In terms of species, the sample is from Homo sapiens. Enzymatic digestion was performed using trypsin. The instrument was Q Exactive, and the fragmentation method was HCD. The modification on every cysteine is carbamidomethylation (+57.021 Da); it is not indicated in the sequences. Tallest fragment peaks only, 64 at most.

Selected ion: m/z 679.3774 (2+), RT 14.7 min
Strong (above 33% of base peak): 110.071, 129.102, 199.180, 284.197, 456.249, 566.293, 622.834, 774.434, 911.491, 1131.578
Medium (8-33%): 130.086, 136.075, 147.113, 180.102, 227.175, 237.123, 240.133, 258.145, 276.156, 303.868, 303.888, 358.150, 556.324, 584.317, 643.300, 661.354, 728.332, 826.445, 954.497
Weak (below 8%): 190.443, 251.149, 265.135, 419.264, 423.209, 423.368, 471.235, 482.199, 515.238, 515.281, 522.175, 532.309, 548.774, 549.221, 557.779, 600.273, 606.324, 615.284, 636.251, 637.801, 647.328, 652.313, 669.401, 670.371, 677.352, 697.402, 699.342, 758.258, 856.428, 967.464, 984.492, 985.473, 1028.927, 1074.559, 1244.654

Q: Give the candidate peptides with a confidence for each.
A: IIGYHLEQKEK
Estimated confidence: 0.99

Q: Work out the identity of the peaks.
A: 110.071: imm(H), 129.102: y1-H2O, 130.086: y1-NH3, 136.075: imm(Y), 147.113: y1, 199.180: a2, 227.175: b2, 251.149: internal HL, 258.145: y2-H2O, 276.156: y2, 284.197: b3, 358.150: internal GYH, 456.249: y7++, 471.235: internal IGYH, 515.281: y4-NH3, 532.309: y4, 556.324: a5, 557.779: y9-NH3++, 566.293: y9++, 584.317: b5, 606.324: b10++, 622.834: y10++, 661.354: y5, 670.371: precursor-H2O++, 697.402: b6, 774.434: y6, 826.445: b7, 911.491: y7, 954.497: b8, 1074.559: y8, 1131.578: y9, 1244.654: y10

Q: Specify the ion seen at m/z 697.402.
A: m/z 697.402 represents b6, namely the first 6 residues (IIGYHL), charge 1+.

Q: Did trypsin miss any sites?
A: The peptide has 1, after K9.